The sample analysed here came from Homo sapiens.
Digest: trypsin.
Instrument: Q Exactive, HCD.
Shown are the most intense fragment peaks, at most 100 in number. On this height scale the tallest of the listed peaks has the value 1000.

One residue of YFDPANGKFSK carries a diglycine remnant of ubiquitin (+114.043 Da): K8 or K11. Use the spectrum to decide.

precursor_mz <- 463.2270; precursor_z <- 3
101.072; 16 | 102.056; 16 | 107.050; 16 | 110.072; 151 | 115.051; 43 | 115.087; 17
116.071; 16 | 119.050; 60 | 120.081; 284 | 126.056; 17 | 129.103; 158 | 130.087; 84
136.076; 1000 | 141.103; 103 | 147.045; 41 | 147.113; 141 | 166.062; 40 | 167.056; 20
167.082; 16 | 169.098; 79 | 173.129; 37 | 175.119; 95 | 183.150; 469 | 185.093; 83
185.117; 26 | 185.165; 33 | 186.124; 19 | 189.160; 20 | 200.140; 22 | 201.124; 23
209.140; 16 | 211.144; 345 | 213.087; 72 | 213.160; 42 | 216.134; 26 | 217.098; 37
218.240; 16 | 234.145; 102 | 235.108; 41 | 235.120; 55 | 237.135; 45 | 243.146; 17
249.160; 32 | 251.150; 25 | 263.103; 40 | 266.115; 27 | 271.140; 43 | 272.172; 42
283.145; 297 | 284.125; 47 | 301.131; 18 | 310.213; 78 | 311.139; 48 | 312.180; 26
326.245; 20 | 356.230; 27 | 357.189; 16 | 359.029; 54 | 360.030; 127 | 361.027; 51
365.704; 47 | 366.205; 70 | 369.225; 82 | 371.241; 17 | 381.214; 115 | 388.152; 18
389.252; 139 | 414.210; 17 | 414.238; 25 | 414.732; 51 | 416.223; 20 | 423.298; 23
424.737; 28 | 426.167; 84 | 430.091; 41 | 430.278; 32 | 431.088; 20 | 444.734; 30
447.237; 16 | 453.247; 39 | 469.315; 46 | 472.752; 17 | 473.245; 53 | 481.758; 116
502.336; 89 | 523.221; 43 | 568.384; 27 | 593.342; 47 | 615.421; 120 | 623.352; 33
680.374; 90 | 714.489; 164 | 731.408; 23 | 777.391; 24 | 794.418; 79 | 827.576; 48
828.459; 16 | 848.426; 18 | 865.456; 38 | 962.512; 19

Modification site K8, peptide YFDPANGK(gg)FSK. On the basis of y1 at 147.113, y2 at 234.145 and y3 at 381.214, the site that fits is K8, not K11.

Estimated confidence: 0.99
Fragment assignments:
- 120.08: imm F
- 129.10: y1-18
- 130.09: y1-17
- 136.08: imm Y
- 147.11: y1
- 216.13: y2-18
- 234.15: y2
- 283.15: a2
- 284.13: int DPA
- 311.14: b2
- 312.18: y4^2
- 381.21: y3
- 414.21: int NGK(gg)
- 426.17: b3
- 447.24: int GK(gg)F
- 472.75: y8-18^2
- 473.25: y8-17^2
- 481.76: y8^2
- 523.22: b4
- 623.35: y4
- 680.37: y5
- 777.39: y6-17
- 794.42: y6
- 848.43: y7-17
- 865.46: y7
- 962.51: y8